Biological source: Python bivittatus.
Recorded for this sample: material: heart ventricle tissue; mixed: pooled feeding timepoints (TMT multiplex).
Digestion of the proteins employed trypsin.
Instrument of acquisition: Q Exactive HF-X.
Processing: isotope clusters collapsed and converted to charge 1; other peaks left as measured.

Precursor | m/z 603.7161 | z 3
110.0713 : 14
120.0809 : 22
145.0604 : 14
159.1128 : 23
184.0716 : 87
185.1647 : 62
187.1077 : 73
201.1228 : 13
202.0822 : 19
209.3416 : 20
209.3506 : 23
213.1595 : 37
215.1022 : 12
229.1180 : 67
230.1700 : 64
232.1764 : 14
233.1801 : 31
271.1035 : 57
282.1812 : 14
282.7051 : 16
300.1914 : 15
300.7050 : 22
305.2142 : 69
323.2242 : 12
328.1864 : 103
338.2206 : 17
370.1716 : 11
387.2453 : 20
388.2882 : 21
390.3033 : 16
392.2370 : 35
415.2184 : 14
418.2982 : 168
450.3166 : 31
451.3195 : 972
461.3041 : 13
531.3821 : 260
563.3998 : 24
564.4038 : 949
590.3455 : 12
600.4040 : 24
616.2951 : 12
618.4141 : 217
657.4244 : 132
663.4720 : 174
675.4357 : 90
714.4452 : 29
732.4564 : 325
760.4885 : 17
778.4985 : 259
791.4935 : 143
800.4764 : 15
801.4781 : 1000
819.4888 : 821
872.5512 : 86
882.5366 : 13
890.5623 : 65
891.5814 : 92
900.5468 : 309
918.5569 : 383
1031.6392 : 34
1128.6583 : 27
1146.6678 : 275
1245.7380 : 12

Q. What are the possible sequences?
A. [TMTpro]-LLSGGSVLDVIK[TMTpro] 99%

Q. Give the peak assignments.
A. 145.0604 -> SG internal; 159.1128 -> SV-CO internal; 184.0716 -> SGG-H2O internal; 185.1647 -> VL-CO internal; 187.1077 -> SV internal; 201.1228 -> LS internal; 202.0822 -> SGG internal; 213.1595 -> VL internal; 215.1022 -> DV internal; 229.1180 -> LD internal; 282.1812 -> SVL-H2O internal; 282.7051 -> y2 2+; 300.1914 -> SVL internal; 305.2142 -> cleaved tag; 328.1864 -> VLD internal; 390.3033 -> a1; 415.2184 -> SVLD internal; 418.2982 -> b1; 451.3195 -> y1; 531.3821 -> b2; 564.4038 -> y2; 600.4040 -> b3-H2O; 618.4141 -> b3; 657.4244 -> b4-H2O; 663.4720 -> y3; 675.4357 -> b4; 714.4452 -> b5-H2O; 732.4564 -> b5; 760.4885 -> y4-H2O; 778.4985 -> y4; 791.4935 -> a6; 801.4781 -> b6-H2O; 819.4888 -> b6; 890.5623 -> a7; 891.5814 -> y5; 900.5468 -> b7-H2O; 918.5569 -> b7; 1031.6392 -> b8; 1128.6583 -> b9-H2O; 1146.6678 -> b9; 1245.7380 -> b10